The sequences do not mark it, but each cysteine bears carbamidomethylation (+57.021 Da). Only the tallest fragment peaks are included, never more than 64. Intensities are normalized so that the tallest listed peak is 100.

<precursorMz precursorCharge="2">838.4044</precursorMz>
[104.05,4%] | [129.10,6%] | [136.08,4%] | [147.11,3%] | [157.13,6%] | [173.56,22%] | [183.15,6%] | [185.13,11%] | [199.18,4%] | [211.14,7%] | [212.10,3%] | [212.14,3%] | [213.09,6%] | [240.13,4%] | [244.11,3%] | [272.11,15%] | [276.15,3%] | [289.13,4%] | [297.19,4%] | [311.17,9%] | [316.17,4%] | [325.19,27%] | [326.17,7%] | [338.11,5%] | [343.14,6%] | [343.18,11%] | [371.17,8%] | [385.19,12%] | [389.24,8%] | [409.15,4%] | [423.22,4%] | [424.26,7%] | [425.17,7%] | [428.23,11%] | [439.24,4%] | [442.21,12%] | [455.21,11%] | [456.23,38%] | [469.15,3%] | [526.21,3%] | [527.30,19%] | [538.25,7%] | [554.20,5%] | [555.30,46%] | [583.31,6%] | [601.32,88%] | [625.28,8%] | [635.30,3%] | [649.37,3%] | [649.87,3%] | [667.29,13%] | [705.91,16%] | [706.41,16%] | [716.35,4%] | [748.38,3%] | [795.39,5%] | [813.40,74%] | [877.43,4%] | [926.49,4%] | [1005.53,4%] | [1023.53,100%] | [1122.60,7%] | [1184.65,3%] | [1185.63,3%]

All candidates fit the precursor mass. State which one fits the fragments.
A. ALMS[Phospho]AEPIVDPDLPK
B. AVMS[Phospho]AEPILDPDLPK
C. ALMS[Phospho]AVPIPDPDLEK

C
Matched fragment ions of the b and y series: 5 for A, 2 for B and 12 for C.

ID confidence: 99%
Peak assignments: 104.05 = immonium M; 129.10 = y1-H2O; 147.11 = y1; 157.13 = a2; 183.15 = internal-PI-CO; 185.13 = b2; 211.14 = internal-PI; 213.09 = internal-PD; 276.15 = y2; 316.17 = b3; 326.17 = internal-IPD; 338.11 = internal-S[Phospho]AV; 385.19 = b4-H3PO4; 389.24 = y3; 423.22 = internal-PIPD; 425.17 = internal-PDPD; 455.21 = internal-PDLE; 456.23 = b5-H3PO4; 469.15 = internal-MS[Phospho]AV; 526.21 = a5; 538.25 = internal-PDPDL; 554.20 = b5; 555.30 = b6-H3PO4; 583.31 = y5-H2O; 601.32 = y5; 635.30 = internal-PIPDPD; 667.29 = internal-PDPDLE; 716.35 = y6; 795.39 = y7-H2O; 813.40 = y7; 926.49 = y8; 1005.53 = y9-H2O; 1023.53 = y9; 1122.60 = y10